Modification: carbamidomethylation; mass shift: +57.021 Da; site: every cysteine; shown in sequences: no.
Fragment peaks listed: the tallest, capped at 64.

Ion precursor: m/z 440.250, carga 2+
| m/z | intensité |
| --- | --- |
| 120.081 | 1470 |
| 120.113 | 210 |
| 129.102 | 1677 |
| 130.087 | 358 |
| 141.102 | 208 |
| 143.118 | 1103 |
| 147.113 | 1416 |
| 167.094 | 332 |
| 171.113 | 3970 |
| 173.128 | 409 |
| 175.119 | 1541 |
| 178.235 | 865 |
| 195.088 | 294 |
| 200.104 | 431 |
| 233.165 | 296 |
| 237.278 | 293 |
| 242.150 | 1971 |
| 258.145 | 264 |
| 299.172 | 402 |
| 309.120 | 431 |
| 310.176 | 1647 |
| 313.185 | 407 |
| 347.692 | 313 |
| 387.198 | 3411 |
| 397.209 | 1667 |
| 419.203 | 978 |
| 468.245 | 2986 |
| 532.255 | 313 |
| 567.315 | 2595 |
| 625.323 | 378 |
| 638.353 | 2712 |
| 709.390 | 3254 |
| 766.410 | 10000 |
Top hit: LGAAVASYK
Certainty: 99%
Competing matches: n/a
Modifications: none
Formula: C40H66N10O12
Calculated monoisotopic mass: 878.4862 Da
Intensity explained: 76%
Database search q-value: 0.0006
Measured neutral mass: 878.485 Da
Ion assignments:
m/z 129.102: y1-H2O
m/z 130.087: y1-NH3
m/z 143.118: a2
m/z 147.113: y1
m/z 171.113: b2
m/z 200.104: internal-GAA
m/z 242.150: b3
m/z 258.145: internal-VAS
m/z 299.172: internal-GAAV
m/z 310.176: y2
m/z 313.185: b4
m/z 397.209: y3
m/z 468.245: y4
m/z 567.315: y5
m/z 638.353: y6
m/z 709.390: y7
m/z 766.410: y8

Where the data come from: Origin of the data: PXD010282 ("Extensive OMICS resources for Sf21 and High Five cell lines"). Species in the dataset: Spodoptera frugiperda and Trichoplusia ni. Sample conditions: strain: High Five; material: cells; extract: tryptic peptides, high pH reversed-phase prefractionated; method: MaxQuant Andromeda peak list, HCD FTMS. Enzyme: trypsin. Processing: isotope clusters collapsed and converted to charge 1; other peaks left as measured.